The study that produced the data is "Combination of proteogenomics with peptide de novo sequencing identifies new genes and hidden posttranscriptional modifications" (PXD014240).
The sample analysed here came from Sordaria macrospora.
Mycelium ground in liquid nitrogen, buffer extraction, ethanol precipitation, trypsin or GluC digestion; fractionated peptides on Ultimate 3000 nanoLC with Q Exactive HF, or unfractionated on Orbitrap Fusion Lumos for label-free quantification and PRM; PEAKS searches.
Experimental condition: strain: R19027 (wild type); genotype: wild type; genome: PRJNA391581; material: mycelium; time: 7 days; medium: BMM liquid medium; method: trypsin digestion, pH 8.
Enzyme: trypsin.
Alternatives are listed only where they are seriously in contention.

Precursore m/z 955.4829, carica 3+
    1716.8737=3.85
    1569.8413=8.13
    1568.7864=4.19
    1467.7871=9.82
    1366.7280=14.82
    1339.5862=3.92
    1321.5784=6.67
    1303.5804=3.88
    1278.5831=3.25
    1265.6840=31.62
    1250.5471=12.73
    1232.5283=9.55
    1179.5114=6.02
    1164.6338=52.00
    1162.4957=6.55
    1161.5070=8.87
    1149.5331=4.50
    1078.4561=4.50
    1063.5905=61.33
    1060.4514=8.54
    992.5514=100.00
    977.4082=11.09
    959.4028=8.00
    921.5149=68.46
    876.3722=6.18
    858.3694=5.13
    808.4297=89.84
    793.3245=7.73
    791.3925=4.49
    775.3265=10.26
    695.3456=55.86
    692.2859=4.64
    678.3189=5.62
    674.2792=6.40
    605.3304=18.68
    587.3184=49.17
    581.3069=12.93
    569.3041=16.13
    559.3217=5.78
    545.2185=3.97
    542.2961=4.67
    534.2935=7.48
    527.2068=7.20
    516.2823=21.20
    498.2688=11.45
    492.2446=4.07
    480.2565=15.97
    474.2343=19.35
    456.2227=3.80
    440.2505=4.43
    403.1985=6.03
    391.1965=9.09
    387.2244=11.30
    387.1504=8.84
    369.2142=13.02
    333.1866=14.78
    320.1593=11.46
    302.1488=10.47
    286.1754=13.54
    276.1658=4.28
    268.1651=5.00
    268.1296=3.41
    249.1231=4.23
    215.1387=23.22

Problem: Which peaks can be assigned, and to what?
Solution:
y2	276.1658
y3	333.1866
y4	480.2565
y5	581.3069
y6	695.3456
y7	808.4297
y8	921.5149
y9	992.5514
y10	1063.5905
y11	1164.6338
y12	1265.6840
y13	1366.7280
y14	1467.7871
b2	215.1387
b3	286.1754
b4	387.2244
b5	534.2935
b6	605.3304
b12	1149.5331
y6-NH3	678.3189
b3-H2O	268.1651
b4-H2O	369.2142
b5-H2O	516.2823
b6-H2O	587.3184
b13-H2O	1278.5831
internal-TF	249.1231
internal-ATF-H2O	302.1488
internal-ATF	320.1593
internal-PSSD	387.1504
internal-ATFA	391.1965
internal-FAPS	403.1985
internal-PSSDGT	545.2185

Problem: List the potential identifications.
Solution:
* TIATFAPSSDGTFTTTTTAAIINTFGTR (confidence 0.99)